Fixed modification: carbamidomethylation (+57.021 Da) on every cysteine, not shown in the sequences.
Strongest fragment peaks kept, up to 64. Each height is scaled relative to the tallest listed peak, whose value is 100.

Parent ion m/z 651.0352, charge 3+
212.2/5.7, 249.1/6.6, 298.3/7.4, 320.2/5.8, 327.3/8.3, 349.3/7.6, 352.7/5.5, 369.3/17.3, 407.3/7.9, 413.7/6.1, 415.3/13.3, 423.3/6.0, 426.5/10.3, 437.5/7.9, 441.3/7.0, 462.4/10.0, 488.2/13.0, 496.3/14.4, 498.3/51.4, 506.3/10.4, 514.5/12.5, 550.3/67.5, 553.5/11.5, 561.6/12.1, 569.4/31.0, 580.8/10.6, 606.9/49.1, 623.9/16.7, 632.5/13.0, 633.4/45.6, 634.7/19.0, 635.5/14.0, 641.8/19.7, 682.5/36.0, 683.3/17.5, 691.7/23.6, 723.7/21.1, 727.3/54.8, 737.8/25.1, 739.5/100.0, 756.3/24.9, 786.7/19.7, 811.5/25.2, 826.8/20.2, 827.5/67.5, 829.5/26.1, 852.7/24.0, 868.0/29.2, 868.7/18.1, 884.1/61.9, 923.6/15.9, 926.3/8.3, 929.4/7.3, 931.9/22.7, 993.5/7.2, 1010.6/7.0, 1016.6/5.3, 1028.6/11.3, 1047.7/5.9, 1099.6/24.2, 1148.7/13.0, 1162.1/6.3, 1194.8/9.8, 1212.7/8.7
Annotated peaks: 298.3: y2, 369.3: y3, 498.3: y4, 569.4: y5, 682.5: y6, 739.5: y7, 852.7: y8, 923.6: y9, 462.4: y9(2+), 723.7: y14(2+), 506.3: b5, 829.5: b8, 415.3: b8(2+), 1028.6: b10, 1099.6: b11, 550.3: b11(2+), 1212.7: b12, 606.9: b12(2+), 727.3: b15(2+), 827.5: b17(2+), 884.1: b18(2+), 488.2: b5-18, 811.5: b8-18, 1010.6: b10-18, 249.1: a2, 320.2: a3
First choice: FEAGTPLIAQAIGLAEAIR(+10.01)
P(correct): 0.99
Could also be: nothing close
Calculated mass: 1950.0814 Da
Mass error: +1.2 ppm
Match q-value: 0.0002
From protein: Probable cysteine desulfurase (csd, P63518)
Protein's organism: Staphylococcus aureus
Observed mass: 1950.084 Da
Residues the ladder does not order: F1-T5, P6-I8, A9-Q10

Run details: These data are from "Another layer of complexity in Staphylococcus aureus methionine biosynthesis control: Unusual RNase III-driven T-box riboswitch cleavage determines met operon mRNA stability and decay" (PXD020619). Sample origin: Staphylococcus aureus subsp. aureus str. Newman. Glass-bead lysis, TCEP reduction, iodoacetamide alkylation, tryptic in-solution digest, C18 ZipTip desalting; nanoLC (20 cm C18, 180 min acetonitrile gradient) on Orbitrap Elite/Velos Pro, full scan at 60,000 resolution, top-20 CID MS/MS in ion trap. Digestion enzyme: trypsin. Expect fragment mass errors of up to 0.5 m/z.